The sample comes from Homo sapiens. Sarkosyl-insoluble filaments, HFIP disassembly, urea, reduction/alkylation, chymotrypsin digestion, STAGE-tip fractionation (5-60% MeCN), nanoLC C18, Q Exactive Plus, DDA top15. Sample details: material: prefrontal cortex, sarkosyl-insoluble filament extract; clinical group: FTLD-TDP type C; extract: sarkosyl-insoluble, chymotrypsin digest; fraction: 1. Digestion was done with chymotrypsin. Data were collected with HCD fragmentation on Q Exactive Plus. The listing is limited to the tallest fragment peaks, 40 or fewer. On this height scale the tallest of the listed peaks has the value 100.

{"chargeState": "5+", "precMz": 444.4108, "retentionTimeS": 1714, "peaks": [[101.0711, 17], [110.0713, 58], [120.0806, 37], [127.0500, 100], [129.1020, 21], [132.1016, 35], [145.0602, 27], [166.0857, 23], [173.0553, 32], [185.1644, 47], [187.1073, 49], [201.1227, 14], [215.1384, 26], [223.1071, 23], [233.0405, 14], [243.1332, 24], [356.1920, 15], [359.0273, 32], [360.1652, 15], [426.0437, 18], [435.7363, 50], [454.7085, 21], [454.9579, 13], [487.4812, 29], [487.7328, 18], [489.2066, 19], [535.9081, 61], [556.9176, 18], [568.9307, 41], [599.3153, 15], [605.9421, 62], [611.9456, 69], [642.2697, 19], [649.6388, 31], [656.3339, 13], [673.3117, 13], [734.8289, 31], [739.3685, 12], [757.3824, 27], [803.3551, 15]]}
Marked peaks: y1 +F 166.09, y2 +G 223.11, y3 +H 360.17, y4 +E 489.21, y10++ 642.27, y12++ +GK 734.83, y13++ +H 803.36, y13+++ 535.91, y14+++ +V 568.93, y15+++ +E 611.95, y16+++ +I 649.64, b2 +GD 173.06, a2 145.06, internal IE-CO 215.14, internal IE 243.13, imm. Q 101.07, imm. H 110.07, imm. F 120.08
Best match: GDVIEVHGKHEERQDEHGF
Reliability: confident, 99%
Other contenders: nothing close
Formula: C94H140N30O33
Monoisotopic mass: 2217.0199 Da
Matched intensity: 47%
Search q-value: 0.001
From protein: Alpha-crystallin B chain (CRYAB, P02511)
Organism: Homo sapiens
Observed mass: 2217.018 Da
Order not fixed by the main ion series: G1-D2, G8-K9, H10-D15